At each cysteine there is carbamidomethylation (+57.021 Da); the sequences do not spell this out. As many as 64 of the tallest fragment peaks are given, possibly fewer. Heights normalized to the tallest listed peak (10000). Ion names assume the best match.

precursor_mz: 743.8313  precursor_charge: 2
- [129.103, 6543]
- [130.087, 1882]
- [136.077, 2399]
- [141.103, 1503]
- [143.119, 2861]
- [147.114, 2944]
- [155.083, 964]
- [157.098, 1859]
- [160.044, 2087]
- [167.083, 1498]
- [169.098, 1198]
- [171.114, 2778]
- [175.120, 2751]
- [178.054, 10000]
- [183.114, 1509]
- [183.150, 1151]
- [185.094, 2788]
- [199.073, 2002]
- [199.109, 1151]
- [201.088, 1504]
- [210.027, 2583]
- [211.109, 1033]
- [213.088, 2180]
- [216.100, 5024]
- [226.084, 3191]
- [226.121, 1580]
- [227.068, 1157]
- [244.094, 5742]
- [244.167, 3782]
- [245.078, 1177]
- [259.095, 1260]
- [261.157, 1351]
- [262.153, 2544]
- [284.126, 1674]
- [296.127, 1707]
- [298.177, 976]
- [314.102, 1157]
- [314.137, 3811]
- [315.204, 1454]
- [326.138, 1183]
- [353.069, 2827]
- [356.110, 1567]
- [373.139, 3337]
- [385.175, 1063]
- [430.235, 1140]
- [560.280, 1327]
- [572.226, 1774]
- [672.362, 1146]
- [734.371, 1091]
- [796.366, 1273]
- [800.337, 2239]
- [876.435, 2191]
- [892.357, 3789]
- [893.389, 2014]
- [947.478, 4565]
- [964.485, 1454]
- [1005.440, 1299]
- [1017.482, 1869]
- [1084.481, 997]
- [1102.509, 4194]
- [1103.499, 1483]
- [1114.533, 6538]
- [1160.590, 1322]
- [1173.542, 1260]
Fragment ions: 171.11 [a2]; 175.12 [y1]; 199.11 [b2]; 262.15 [y2]; 296.13 [b3-H2O]; 314.14 [b3]; 385.18 [b4]; 892.36 [y8]; 1005.44 [y9]; 1084.48 [y10-H2O]; 1102.51 [y10]; 1173.54 [y11]
Match: TPDAPLGPCSNDSR (confidence 95%)
PTMs: only the fixed ones | Calculated mass: 1485.6518 Da | Source protein: NLR family CARD domain-containing protein 3 (NLRC3, Q7RTR2) | Protein positions: 49-62 | Taxon: Homo sapiens | Neutral mass: 1485.648 Da | Residues whose order the peaks leave open: T1-P2, G7-D12
Probably co-isolated: NEEPSEEEIDAPK, charge 2, m/z 743.83; its peaks: 147.11 [y1]; 244.09 [b2]; 244.17 [y2]; 315.20 [y3]; 373.14 [b3]; 430.24 [y4]; 672.36 [y6]; 1017.48 [y9]; 1114.53 [y10]

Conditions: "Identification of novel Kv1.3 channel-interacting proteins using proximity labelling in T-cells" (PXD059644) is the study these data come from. Sampled organism(s): Homo sapiens. The protease here was trypsin. Instrument = Q Exactive. Fragment m/z values are singly charged equivalents where a charge could be assigned, and as recorded otherwise.